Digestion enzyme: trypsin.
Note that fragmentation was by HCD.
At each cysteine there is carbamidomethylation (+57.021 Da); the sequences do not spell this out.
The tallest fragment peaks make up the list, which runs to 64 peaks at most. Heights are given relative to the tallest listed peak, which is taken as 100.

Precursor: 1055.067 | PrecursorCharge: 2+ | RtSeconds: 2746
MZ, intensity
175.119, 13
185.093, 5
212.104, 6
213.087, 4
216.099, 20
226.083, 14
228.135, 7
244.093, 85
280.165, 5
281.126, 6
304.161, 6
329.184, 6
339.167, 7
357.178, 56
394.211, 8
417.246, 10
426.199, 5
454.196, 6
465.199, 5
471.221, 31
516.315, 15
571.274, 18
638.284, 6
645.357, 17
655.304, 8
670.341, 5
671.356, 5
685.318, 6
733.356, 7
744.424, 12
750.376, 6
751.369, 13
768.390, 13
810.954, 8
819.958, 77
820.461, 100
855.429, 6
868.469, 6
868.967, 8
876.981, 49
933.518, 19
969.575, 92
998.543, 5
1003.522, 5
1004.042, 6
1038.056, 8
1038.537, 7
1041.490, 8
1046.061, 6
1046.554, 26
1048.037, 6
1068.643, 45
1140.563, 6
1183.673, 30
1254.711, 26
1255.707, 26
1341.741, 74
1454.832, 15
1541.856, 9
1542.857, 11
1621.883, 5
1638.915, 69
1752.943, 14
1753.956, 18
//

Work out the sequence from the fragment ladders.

Charge 2+ and m/z 1055.067 put the neutral mass of the precursor at 2108.119 Da.

For the y series, read from the C-terminus and start from water plus a proton (19.018):
y1 175.119: +156.101 = R
y2 304.161: +129.042 = E
y3 417.246: +113.085 = L/I
y4 516.315: +99.069 = V
y5 645.357: +129.042 = E
y6 744.424: +99.067 = V
y8 969.575: +225.151 = a gap that fits K + P (order open)
y9 1068.643: +99.068 = V
y10 1183.673: +115.030 = D
y11 1254.711: +71.038 = A
y12 1341.741: +87.030 = S
y13 1454.832: +113.091 = L/I
y14 1541.856: +87.024 = S
y15 1638.915: +97.059 = P
y16 1752.943: +114.028 = N
Whole peptide (MH+) minus the last y ion: 356.18 = a gap, not read here

b series, reading in from the N-terminus, initial value a proton (1.007):
b2 244.093: +243.086 = a gap that fits D + Q, or E + N, or G + W (order open)
b3 357.178: +113.085 = L/I
b4 471.221: +114.043 = N
b6 655.304: +184.083 = a gap that fits P + S (order open)
b7 768.390: +113.086 = L/I
b8 855.429: +87.039 = S
b? 1041.490: +186.061 = a gap that fits W, or A + D, or E + G (order open)
b? 1140.563: +99.073 = V

Combined: <gap 243.086>LNPSLSADV<gap 225.151>VEVLER. These steps give only the mass of each gap. Any L could be I.

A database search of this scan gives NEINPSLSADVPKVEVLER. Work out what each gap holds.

NE weighs 243.086, for the gap of 243.086.
PK weighs 225.148, for the gap of 225.151.
Whole peptide: calculated 2108.111 Da, measured 2108.119.

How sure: almost certain, 99%
Explained peaks:
ion	m/z
y1	175.119
int. PS	185.093
int. NP	212.104
a2	216.099
b2-H2O	226.083
int. IN	228.135
b2	244.093
y2	304.161
a3	329.184
b3-H2O	339.167
b3	357.178
y3	417.246
b4-NH3	454.196
b4	471.221
y4	516.315
int. PSLSAD	571.274
b6-NH3	638.284
y5	645.357
b6	655.304
y6	744.424
b7-H2O	750.376
b7-NH3	751.369
b7	768.390
y15-H2O++	810.954
y15++	819.958
y15++ M+1	820.461
b8	855.429
y16-NH3++	868.469
y16-NH3++ M+1	868.967
y16++	876.981
y17++	933.518
y8	969.575
b10	1041.490
precursor-H2O++	1046.061
precursor-NH3++	1046.554
y9	1068.643
b11	1140.563
y10	1183.673
y11	1254.711
y11 M+1	1255.707
y12	1341.741
y13	1454.832
y14	1541.856
y14 M+1	1542.857
y15-NH3	1621.883
y15	1638.915
y16	1752.943
y16 M+1	1753.956